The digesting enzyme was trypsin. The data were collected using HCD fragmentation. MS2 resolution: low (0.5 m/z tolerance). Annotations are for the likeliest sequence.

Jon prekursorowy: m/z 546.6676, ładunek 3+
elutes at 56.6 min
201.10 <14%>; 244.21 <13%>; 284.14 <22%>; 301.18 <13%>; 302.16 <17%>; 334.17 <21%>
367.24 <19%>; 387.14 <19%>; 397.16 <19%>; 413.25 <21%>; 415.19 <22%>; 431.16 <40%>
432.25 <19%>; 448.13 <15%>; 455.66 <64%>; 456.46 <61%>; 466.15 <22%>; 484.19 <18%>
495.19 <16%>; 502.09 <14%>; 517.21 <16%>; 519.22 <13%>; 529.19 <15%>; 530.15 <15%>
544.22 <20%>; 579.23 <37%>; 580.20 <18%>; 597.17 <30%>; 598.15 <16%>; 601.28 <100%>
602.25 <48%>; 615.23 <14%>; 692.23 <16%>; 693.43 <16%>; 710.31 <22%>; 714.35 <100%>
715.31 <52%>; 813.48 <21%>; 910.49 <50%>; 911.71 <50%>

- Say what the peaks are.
  y5 431.16
y6 544.22
y7 601.28
y7++ 301.18
y8 714.35
y9 813.48
y10 910.49
y10++ 455.66
b4 415.19
b6 615.23
b10++ 519.22
b4-H2O 397.16
b7-H2O 710.31
a4 387.14
b8++ or y5-H2O 413.25
y7 isotope 602.25
y8 isotope 715.31

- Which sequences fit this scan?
  IAETLSIPVIGIGAGVK, 0.99